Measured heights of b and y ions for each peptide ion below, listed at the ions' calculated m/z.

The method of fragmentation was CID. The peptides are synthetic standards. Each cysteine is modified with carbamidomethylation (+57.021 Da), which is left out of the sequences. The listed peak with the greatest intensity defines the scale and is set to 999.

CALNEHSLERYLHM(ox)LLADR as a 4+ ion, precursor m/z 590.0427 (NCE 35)
175.119  37 (y1)
181.095  1 (y3²⁺)
232.075  52 (b2)
237.637  2 (y4²⁺)
290.146  8 (y2)
291.153  1 (y7³⁺)
294.179  5 (y5²⁺)
345.159  60 (b3)
361.183  62 (y3)
363.155  15 (b6²⁺)
367.697  63 (y6²⁺)
383.202  3 (y9³⁺)
404.193  11 (b10³⁺)
406.671  10 (b7²⁺)
435.236  17 (y10³⁺)
436.226  22 (y7²⁺)
459.202  39 (b4)
474.267  156 (y4)
478.250  6 (y11³⁺)
492.768  9 (y8²⁺)
496.242  12 (b12³⁺)
541.928  77 (b13³⁺)
544.956  47 (y13³⁺)
574.300  597 (y9²⁺)
587.351  5 (y5)
590.642  1 (y14³⁺)
590.940  1 (b14³⁺)
628.635  98 (b15³⁺)
633.656  46 (y15³⁺)
652.351  15 (y10²⁺)
666.329  46 (b16³⁺)
671.671  351 (y16³⁺)
687.317  6 (b11²⁺)
709.365  999 (y17³⁺)
716.872  50 (y11²⁺)
725.304  12 (b6)
728.351  136 (b18³⁺)
733.044  136 (y18³⁺)
734.387  50 (y6)
743.859  51 (b12²⁺)
773.414  45 (y12²⁺)
812.336  141 (b7)
812.388  141 (b13²⁺)
816.930  97 (y13²⁺)
871.445  6 (y7)
885.459  29 (y14²⁺)
885.906  29 (b14²⁺)
942.448  10 (b15²⁺)
949.981  10 (y15²⁺)
984.530  3 (y8)
1007.002  2 (y16²⁺)
1054.462  3 (b9)
1147.593  1 (y9)

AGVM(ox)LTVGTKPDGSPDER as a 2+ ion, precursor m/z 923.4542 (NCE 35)
304.162  373 (y2)
375.170  23 (b4)
419.188  12 (y3)
488.254  43 (b5)
516.241  73 (y4)
536.297  18 (b11²⁺)
551.262  13 (y10²⁺)
589.301  47 (b6)
593.810  12 (b12²⁺)
603.273  17 (y5)
622.321  12 (b13²⁺)
629.307  19 (y12²⁺)
660.295  941 (y6)
679.831  60 (y13²⁺)
688.370  63 (b7)
714.364  10 (b15²⁺)
736.373  40 (y14²⁺)
745.391  75 (b8)
771.877  15 (b16²⁺)
775.322  44 (y7)
809.891  80 (y15²⁺)
836.398  16 (b17²⁺)
846.439  51 (b9)
859.425  104 (y16²⁺)
872.374  999 (y8)
887.936  91 (y17²⁺)
974.534  99 (b10)
1000.469  183 (y9)
1101.517  134 (y10)
1158.539  694 (y11)
1186.614  545 (b12)
1243.635  30 (b13)
1257.607  216 (y12)
1330.667  51 (b14)
1358.655  192 (y13)
1427.720  5 (b15)
1471.739  31 (y14)
1542.747  482 (b16)
1618.774  6 (y15)
1671.789  57 (b17)
1717.843  2 (y16)

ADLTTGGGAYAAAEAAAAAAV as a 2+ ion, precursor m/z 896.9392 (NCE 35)
260.160  44 (y3)
300.155  43 (b3)
331.198  121 (y4)
401.203  147 (b4)
402.235  188 (y5)
473.272  102 (y6)
502.251  150 (b5)
544.309  131 (y7)
559.272  113 (b6)
616.294  95 (b7)
673.315  374 (b8)
673.352  374 (y8)
744.352  999 (b9)
744.389  999 (y9)
815.426  449 (y10)
886.463  216 (y11)
907.416  482 (b10)
978.453  762 (b11)
1049.490  979 (b12)
1049.526  979 (y12)
1120.527  484 (b13)
1120.563  484 (y13)
1177.585  59 (y14)
1234.606  65 (y15)
1249.570  318 (b14)
1291.628  149 (y16)
1320.607  249 (b15)
1391.644  484 (b16)
1392.675  493 (y17)
1462.681  324 (b17)
1493.723  92 (y18)
1533.718  387 (b18)
1604.755  41 (b19)
1606.807  28 (y19)
1675.792  7 (b20)

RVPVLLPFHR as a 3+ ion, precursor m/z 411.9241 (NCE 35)
128.592  1 (b2²⁺)
175.119  23 (y1)
177.118  1 (b3²⁺)
226.653  2 (b4²⁺)
230.127  4 (y3²⁺)
256.177  8 (b2)
278.653  772 (y4²⁺)
283.195  51 (b5²⁺)
312.178  46 (y2)
335.195  140 (y5²⁺)
339.737  190 (b6²⁺)
353.230  3 (b3)
388.263  28 (b7²⁺)
391.737  22 (y6²⁺)
441.271  1 (y7²⁺)
452.298  146 (b4)
459.246  72 (y3)
461.797  7 (b8²⁺)
489.798  3 (y8²⁺)
530.327  19 (b9²⁺)
539.332  7 (y9²⁺)
556.299  999 (y4)
565.382  777 (b5)
669.383  37 (y5)
678.466  324 (b6)
782.467  6 (y6)
881.536  1 (y7)
922.587  1 (b8)

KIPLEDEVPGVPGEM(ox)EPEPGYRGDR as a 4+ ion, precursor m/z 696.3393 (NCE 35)
242.186  6 (b2)
252.138  1 (y4²⁺)
274.140  2 (y7³⁺)
290.146  2 (y2)
291.186  3 (b5²⁺)
317.154  1 (y8³⁺)
339.239  1 (b3)
348.700  1 (b6²⁺)
349.505  1 (y9³⁺)
362.180  1 (y6²⁺)
392.520  9 (y10³⁺)
410.707  42 (y7²⁺)
413.221  12 (b7²⁺)
441.531  4 (y11³⁺)
452.323  4 (b4)
462.755  57 (b8²⁺)
475.228  13 (y8²⁺)
484.546  4 (y12³⁺)
503.268  2 (y4)
503.553  2 (y13³⁺)
511.282  11 (b9²⁺)
523.754  19 (y9²⁺)
535.904  999 (y14³⁺)
539.793  33 (b10²⁺)
568.926  17 (y15³⁺)
581.366  15 (b5)
588.276  11 (y10²⁺)
589.327  416 (b11²⁺)
620.284  762 (y17³⁺)
637.853  15 (b12²⁺)
653.307  24 (y18³⁺)
661.793  38 (y11²⁺)
666.332  8 (y5)
666.364  8 (b13²⁺)
723.353  6 (y6)
726.315  6 (y12²⁺)
730.885  3 (b14²⁺)
734.664  6 (y20³⁺)
754.825  31 (y13²⁺)
777.678  5 (y21³⁺)
803.352  846 (y14²⁺)
804.403  229 (b15²⁺)
815.373  3 (y22³⁺)
820.406  9 (y7)
825.435  63 (b7)
831.737  4 (b23³⁺)
847.724  40 (y23³⁺)
852.886  7 (y15²⁺)
881.397  34 (y16²⁺)
885.418  9 (y24³⁺)
917.451  6 (b17²⁺)
924.504  216 (b8)
929.923  335 (y17²⁺)
949.449  4 (y8)
979.457  9 (y18²⁺)
1021.556  2 (b9)
1030.498  3 (b19²⁺)
1046.501  1 (y9)
1059.009  1 (b20²⁺)
1078.578  21 (b10)
1101.492  1 (y20²⁺)
1140.541  1 (b21²⁺)
1166.013  1 (y21²⁺)
1175.544  1 (y10)
1177.646  156 (b11)
1222.555  1 (y22²⁺)
1331.721  1 (b13)
1460.763  1 (b14)

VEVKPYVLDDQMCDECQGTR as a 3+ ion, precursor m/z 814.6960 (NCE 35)
228.644  3 (b4²⁺)
229.118  8 (b2)
231.127  5 (y4²⁺)
276.167  58 (y2)
277.171  7 (b5²⁺)
311.142  39 (y5²⁺)
328.187  57 (b3)
333.188  246 (y3)
408.237  13 (b7²⁺)
433.177  11 (y7²⁺)
456.282  73 (b4)
461.247  184 (y4)
464.779  16 (b8²⁺)
513.192  220 (y8²⁺)
522.292  57 (b9²⁺)
553.334  27 (b5)
578.713  256 (y9²⁺)
579.806  161 (b10²⁺)
621.277  385 (y5)
642.742  146 (y10²⁺)
643.835  384 (b11²⁺)
700.255  261 (y11²⁺)
709.355  409 (b12²⁺)
716.398  170 (b6)
750.320  326 (y6)
757.769  186 (y12²⁺)
789.371  248 (b13²⁺)
815.466  2 (b7)
846.884  383 (b14²⁺)
863.845  46 (y14²⁺)
865.347  571 (y7)
911.405  311 (b15²⁺)
928.550  242 (b8)
945.377  36 (y15²⁺)
991.421  216 (b16²⁺)
993.903  211 (y16²⁺)
1025.378  999 (y8)
1043.577  220 (b9)
1055.450  453 (b17²⁺)
1057.951  42 (y17²⁺)
1083.961  58 (b18²⁺)
1107.485  119 (y18²⁺)
1134.484  293 (b19²⁺)
1156.418  355 (y9)
1158.604  244 (b10)
1172.006  23 (y19²⁺)
1284.477  33 (y10)
1286.663  210 (b11)
1399.504  32 (y11)
1417.703  128 (b12)
1514.530  17 (y12)
1577.734  3 (b13)
1821.803  12 (b15)
1981.834  4 (b16)

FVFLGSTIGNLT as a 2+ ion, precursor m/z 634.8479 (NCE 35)
233.150  125 (y2)
247.144  152 (b2)
347.193  20 (y3)
394.213  361 (b3)
404.214  289 (y4)
507.297  449 (b4)
517.298  348 (y5)
564.318  347 (b5)
618.346  999 (y6)
651.350  524 (b6)
705.378  273 (y7)
752.398  204 (b7)
762.399  559 (y8)
865.482  601 (b8)
875.483  529 (y9)
922.503  138 (b9)
1022.552  55 (y10)
1036.546  484 (b10)
1121.620  7 (y11)
1149.630  475 (b11)

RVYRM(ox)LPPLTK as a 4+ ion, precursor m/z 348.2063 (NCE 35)
147.113  26 (y1)
181.126  1 (y3²⁺)
210.124  1 (b3²⁺)
229.652  27 (y4²⁺)
241.464  16 (b5³⁺)
248.160  111 (y2)
256.177  16 (b2)
278.179  60 (y5²⁺)
279.158  43 (b6³⁺)
288.174  16 (b4²⁺)
311.509  277 (b7³⁺)
334.721  66 (y6²⁺)
361.245  214 (y3)
361.692  214 (b5²⁺)
378.883  3 (y9³⁺)
381.555  11 (b9³⁺)
408.238  82 (y7²⁺)
411.906  140 (y10³⁺)
415.238  72 (b10³⁺)
418.234  999 (b6²⁺)
419.240  534 (b3)
458.297  335 (y4)
466.760  93 (b7²⁺)
486.289  13 (y8²⁺)
515.287  6 (b8²⁺)
555.350  15 (y5)
571.829  9 (b9²⁺)
575.341  1 (b4)
617.355  2 (y10²⁺)
622.353  1 (b10²⁺)
668.434  1 (y6)
722.377  1 (b5)